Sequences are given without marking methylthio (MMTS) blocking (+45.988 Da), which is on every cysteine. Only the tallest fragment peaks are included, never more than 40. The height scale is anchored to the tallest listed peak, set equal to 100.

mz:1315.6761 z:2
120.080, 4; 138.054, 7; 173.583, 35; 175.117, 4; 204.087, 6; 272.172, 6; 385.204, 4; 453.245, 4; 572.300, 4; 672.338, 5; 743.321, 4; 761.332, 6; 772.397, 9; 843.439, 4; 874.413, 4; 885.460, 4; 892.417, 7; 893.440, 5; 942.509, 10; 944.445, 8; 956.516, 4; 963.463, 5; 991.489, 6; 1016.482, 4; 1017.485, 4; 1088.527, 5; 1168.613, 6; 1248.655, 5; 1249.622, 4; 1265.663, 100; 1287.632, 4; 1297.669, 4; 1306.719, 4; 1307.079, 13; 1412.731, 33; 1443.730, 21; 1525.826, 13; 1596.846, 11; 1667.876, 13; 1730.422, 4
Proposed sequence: TLMSAMTNLAALFPPEGISIWNPR
Confidence in the match: 0.90
PTMs: none; Calculated mass: 2629.3397 Da; Share of listed intensity explained: 59%; Backbone bonds with an ion: 11 of 23; Order taken from the database: T1-L9, P15-E16, G17-I18, S19-I20, W21-N22
What each peak is:
| m/z | ion |
|---|---|
| 175.117 | y1 |
| 272.172 | y2 |
| 572.300 | y4 |
| 772.397 | y6 |
| 942.509 | y8 |
| 1168.613 | y10 |
| 1265.663 | y11 |
| 1412.731 | y12 |
| 1525.826 | y13 |
| 1596.846 | y14 |
| 1667.876 | y15 |
| 963.463 | b9 |
| 1248.655 | y11-NH3 |
| 1016.482 | b10-H2O |
| 1017.485 | b10-NH3 |
| 1088.527 | b11-NH3 |
| 120.080 | F immonium |

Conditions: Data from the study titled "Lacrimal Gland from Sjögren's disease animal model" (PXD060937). Species sampled: Mus musculus. Sample details: material: lacrimal gland; strain: BALB/c; health: healthy control; time: 38 weeks of age; extract: urea lysate, S-Trap tryptic digest. The protease here was trypsin. MS/MS on Orbitrap Fusion ETD, fragmentation by HCD.